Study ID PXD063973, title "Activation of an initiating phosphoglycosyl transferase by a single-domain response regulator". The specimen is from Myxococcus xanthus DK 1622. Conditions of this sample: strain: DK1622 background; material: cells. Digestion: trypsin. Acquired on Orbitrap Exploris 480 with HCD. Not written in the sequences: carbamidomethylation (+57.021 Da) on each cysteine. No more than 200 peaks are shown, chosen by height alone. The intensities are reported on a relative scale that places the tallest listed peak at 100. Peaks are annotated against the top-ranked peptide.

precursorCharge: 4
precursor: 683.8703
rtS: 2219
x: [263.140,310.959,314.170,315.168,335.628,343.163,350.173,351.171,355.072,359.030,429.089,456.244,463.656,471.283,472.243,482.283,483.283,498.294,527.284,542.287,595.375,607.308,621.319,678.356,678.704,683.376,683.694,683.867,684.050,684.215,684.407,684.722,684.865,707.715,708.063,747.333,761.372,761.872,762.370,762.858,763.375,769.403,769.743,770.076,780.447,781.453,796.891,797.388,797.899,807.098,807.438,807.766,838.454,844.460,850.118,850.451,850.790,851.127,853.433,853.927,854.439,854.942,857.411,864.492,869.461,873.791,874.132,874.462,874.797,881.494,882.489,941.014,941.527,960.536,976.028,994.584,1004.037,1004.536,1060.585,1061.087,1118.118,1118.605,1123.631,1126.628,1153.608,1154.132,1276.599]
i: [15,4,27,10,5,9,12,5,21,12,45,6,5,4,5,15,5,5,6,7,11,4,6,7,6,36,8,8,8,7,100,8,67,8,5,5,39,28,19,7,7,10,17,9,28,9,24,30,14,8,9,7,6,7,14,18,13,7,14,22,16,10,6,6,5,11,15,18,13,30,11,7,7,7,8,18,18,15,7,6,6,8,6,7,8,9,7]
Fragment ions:
  482.28 y4
  595.38 y5 +I
  780.45 y7 +GQ
  881.49 y8 +T
  994.58 y9 +L
  1123.63 y10 +E
  1004.04 y19++
  1060.59 y20++ +L
  1153.61 y22++ +AD
  769.40 y22+++
  807.10 y23+++ +L
  850.12 y24+++ +E
  873.79 y25+++ +A
  314.17 b3 +IAE
  498.29 b5 +LA
  683.87 parent++++
  315.17 int(AKD)
  472.24 int(QELT)
  483.28 y4 iso1
  769.74 y22+++ iso1
  770.08 y22+++ iso2
  781.45 y7 iso1
  807.44 y23+++ iso1
  807.77 y23+++ iso2
  850.45 y24+++ iso1
  850.79 y24+++ iso2
  851.13 y24+++ iso3
  874.13 y25+++ iso1
  874.46 y25+++ iso2
  874.80 y25+++ iso3
  882.49 y8 iso1
  1004.54 y19++ iso1
  1061.09 y20++ iso1
Candidate: IAELADLGAAKDALEQELTGQIGHLR, 0.99
Chemical formula: C118H198N34O40
Error: +0.6 ppm
Intensity explained: 35%
Bond coverage: 13 of 25
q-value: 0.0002
Source protein: Adventurous-gliding motility protein Z (aglZ, Q1D823)
Residues: 828-853
Neutral mass: 2731.452 Da
Order not fixed by the main ion series: G8-Q16, G20-Q21, G23-R26